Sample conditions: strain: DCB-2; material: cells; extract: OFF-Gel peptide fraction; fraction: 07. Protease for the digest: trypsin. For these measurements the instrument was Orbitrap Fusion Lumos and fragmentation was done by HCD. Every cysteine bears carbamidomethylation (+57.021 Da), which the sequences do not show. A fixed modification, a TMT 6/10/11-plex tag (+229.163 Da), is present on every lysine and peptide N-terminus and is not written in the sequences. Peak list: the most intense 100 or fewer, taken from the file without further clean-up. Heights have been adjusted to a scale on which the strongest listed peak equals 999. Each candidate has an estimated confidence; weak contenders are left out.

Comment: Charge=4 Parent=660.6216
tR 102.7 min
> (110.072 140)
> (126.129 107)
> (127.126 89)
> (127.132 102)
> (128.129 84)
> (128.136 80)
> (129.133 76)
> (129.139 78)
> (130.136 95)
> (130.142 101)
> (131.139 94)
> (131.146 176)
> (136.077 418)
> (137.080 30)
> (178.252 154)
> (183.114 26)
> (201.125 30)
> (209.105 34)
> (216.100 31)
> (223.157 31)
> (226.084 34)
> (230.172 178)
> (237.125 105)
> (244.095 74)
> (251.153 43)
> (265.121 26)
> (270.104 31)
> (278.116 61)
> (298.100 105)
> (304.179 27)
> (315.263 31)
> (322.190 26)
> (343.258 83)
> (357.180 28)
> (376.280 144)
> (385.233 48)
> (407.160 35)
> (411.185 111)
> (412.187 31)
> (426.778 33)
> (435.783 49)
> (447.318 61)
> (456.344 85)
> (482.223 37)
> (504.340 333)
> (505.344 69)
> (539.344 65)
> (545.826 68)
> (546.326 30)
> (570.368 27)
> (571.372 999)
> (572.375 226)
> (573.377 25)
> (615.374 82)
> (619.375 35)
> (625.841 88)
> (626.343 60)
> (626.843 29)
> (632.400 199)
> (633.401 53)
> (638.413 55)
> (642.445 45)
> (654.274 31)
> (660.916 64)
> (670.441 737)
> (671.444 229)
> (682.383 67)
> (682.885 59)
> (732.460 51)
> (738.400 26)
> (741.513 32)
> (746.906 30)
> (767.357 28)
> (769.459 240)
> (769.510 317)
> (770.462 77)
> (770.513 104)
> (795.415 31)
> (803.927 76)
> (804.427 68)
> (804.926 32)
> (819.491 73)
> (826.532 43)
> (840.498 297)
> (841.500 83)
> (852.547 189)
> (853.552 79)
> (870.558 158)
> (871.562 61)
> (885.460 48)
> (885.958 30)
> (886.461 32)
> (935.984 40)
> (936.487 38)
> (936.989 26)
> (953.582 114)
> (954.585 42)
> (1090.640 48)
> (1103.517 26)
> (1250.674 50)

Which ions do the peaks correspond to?
376.280 [y1 +K] | 447.318 [y2 +A] | 504.340 [y3 +G] | 632.400 [y4 +Q] | 769.459 [y5 +H] | 385.233 [y5^2] | 840.498 [y6 +A] | 953.582 [y7 +L] | 1090.640 [y8 +H] | 545.826 [y8^2] | 1250.674 [y9 +C] | 625.841 [y9^2] | 682.383 [y10^2 +I] | 746.906 [y11^2 +E] | 803.927 [y12^2 +N] | 885.460 [y13^2 +Y] | 935.984 [y14^2 +T] | 343.258 [b1 +I] | 456.344 [b2 +L] | 571.372 [b3 +D] | 670.441 [b4 +V] | 769.510 [b5 +V] | 870.558 [b6 +T] | 615.374 [y4-NH3] | 795.415 [y12-NH3^2] | 852.547 [b6-H2O] | 315.263 [a1] | 642.445 [a4] | 741.513 [a5] | 183.114 [internal VT-H2O] | 201.125 [internal VT] | 209.105 [internal AH] | 216.100 [internal NE-CO] | 223.157 [internal HL-CO] | 226.084 [internal NE-H2O] | 237.125 [internal TY-CO] | 244.095 [internal NE] | 251.153 [internal HL] | 265.121 [internal TY] | 270.104 [internal CH-CO] | 278.116 [internal YN] | 298.100 [internal CH] | 322.190 [internal HLA] | 357.180 [internal NEI] | 407.160 [internal YNE] | 411.185 [internal ICH] | 482.223 [internal CHLA] | 110.072 [Imm-H] | 136.077 [Imm-Y] | 230.172 [intact tag] | 126.129 [reporter ion] | 127.126 [reporter ion] | 127.132 [reporter ion] | 128.129 [reporter ion] | 128.136 [reporter ion] | 129.133 [reporter ion] | 129.139 [reporter ion] | 130.136 [reporter ion] | 130.142 [reporter ion] | 131.139 [reporter ion] | 131.146 [reporter ion] | 137.080 [Imm-Y iso1] | 412.187 [internal ICH iso1] | 505.344 [y3 iso1] | 546.326 [y8^2 iso1] | 572.375 [b3 iso1] | 573.377 [b3 iso2] | 626.343 [y9^2 iso1] | 626.843 [y9^2 iso2] | 633.401 [y4 iso1] | 671.444 [b4 iso1] | 682.885 [y10^2 iso1] | 770.462 [y5 iso1] | 770.513 [b5 iso1] | 804.427 [y12^2 iso1] | 804.926 [y12^2 iso2] | 841.500 [y6 iso1] | 853.552 [b6-H2O iso1] | 871.562 [b6 iso1] | 885.958 [y13^2 iso1] | 886.461 [y13^2 iso2] | 936.487 [y14^2 iso1] | 936.989 [y14^2 iso2] | 954.585 [y7 iso1]

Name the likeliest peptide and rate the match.
ILDVVTYNEICHLAHQGAK
Confidence in the match: 99%
Other contenders: nothing close

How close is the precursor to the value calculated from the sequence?
The error is +10.1 ppm relative to the theoretical m/z of 660.6149.